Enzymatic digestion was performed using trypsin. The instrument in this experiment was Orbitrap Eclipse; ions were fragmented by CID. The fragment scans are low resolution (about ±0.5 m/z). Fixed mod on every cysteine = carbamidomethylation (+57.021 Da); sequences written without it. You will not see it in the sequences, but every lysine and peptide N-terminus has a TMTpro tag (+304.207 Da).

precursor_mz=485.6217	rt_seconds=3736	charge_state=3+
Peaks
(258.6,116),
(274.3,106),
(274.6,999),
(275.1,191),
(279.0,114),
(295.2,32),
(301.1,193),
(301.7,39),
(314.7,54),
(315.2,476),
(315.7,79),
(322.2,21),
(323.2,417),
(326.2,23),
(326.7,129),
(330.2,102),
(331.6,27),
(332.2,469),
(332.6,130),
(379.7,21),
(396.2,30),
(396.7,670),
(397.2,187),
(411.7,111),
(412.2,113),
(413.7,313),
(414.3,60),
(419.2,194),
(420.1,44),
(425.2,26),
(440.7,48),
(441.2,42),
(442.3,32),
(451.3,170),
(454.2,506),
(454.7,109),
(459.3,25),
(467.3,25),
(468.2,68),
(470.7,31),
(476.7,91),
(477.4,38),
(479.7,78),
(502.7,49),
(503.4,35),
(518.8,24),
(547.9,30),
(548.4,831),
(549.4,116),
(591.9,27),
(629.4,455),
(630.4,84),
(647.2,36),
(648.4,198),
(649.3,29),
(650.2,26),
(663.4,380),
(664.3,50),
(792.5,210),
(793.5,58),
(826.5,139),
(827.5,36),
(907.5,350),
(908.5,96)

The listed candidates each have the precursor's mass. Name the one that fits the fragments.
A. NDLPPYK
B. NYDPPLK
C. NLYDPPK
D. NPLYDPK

Candidate D, NPLYDPK.

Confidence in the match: very strong, 99%
Identified fragments: y(2)²⁺ (274.6); y(3)²⁺ (332.2); b(4)²⁺ (396.7); y(4)²⁺ (413.7); b(1) (419.2); b(1) isotope (420.1); y(1) (451.3); b(5)²⁺ (454.2); b(6)²⁺ (502.7); y(6)²⁺ (518.8); y(2) (548.4); y(2) isotope (549.4); b(3) (629.4); b(3) isotope (630.4); y(3) (663.4); y(3) isotope (664.3); b(4) (792.5); b(4) isotope (793.5); y(4) (826.5); y(4) isotope (827.5); b(5) (907.5); b(5) isotope (908.5)